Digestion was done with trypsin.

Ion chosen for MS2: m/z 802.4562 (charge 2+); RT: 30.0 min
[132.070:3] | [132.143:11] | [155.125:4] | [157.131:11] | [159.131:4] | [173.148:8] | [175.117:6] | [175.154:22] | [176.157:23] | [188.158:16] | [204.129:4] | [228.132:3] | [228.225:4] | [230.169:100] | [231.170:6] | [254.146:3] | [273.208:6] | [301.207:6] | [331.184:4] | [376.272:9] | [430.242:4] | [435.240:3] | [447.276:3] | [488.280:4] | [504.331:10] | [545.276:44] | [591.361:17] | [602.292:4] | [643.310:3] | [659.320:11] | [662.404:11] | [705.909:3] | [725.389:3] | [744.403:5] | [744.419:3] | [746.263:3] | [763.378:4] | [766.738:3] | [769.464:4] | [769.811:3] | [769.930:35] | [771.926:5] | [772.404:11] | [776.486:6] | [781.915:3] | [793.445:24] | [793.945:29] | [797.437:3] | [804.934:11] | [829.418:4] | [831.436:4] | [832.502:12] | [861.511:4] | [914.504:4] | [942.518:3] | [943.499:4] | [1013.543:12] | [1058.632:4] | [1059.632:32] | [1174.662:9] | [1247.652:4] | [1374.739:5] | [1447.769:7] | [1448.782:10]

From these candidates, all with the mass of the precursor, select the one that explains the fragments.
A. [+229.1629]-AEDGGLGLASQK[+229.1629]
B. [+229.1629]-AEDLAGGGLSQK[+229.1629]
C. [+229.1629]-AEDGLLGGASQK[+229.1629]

Candidate A. Matched b and y ions: 16 for A, 9 for B and 12 for C.

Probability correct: 99%
Assignments: 230.169 [intact tag] | 545.276 [b3] | 1059.632 [y9] | 793.945 [precursor-NH3++] | 793.445 [precursor-H2O++] | 591.361 [y3] | 832.502 [y6] | 1013.543 [b9] | 772.404 [b6] | 659.320 [b5] | 662.404 [y4] | 504.331 [y2] | 1174.662 [y10] | 376.272 [y1] | 301.207 [b1] | 273.208 [a1] | 744.403 [a6] | 829.418 [b7] | 602.292 [b4] | 430.242 [b2] | 228.132 [GGL internal] | 942.518 [b8]